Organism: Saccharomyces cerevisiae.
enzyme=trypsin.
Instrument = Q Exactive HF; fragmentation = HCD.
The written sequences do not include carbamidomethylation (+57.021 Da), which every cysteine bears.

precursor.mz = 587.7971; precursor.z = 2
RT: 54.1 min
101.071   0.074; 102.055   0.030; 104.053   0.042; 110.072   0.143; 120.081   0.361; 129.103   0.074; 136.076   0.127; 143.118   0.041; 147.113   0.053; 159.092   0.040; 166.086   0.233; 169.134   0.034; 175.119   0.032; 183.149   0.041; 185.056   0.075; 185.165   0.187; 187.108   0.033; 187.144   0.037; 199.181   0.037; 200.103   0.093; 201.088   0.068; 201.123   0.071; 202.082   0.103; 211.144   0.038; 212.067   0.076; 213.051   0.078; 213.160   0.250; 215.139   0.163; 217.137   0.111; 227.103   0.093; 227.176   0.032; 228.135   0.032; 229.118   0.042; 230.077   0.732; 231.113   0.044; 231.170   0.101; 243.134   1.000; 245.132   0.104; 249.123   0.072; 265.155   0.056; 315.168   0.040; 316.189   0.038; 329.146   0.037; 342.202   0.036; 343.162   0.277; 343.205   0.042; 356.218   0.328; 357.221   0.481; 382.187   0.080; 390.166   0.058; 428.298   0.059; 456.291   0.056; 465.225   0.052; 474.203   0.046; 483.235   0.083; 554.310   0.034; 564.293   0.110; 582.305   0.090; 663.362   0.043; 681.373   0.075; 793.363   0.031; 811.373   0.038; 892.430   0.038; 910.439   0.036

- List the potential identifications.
  DNVPFHTVVF 98%

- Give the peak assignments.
  110.072 imm(H), 120.081 imm(F), 166.086 y1, 202.082 a2, 212.067 b2-H2O, 213.051 b2-NH3, 230.077 b2, 265.155 y2, 329.146 b3, 382.187 int(PFH), 483.235 int(PFHT), 582.305 int(PFHTV), 681.373 int(PFHTVV), 793.363 b7-H2O, 811.373 b7, 892.430 b8-H2O, 910.439 b8

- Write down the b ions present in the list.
  b2, b3, b7 and b8.